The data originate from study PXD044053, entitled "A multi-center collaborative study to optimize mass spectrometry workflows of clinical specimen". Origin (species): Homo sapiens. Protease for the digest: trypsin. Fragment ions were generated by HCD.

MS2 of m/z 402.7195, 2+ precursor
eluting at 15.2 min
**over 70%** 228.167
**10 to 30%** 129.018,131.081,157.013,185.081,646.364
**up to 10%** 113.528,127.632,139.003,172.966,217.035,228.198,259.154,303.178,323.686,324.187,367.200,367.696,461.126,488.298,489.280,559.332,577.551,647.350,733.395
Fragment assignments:
y2 303.178
y3 488.298
y4 559.332
y5 646.364
y5++ 323.686
y6 733.395
y6++ 367.200
a2 131.081
Best candidate: ASSAK[Carbamidomethyl]QR 90%
Elemental formula: C31H57N13O12
Calculated monoisotopic mass: 803.4250 Da
Error: -0.6 ppm
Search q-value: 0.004
Protein match: Albumin (ALB, P02768)
Location: 215-221
Neutral mass: 803.424 Da
Order not fixed by the main ion series: Q6-R7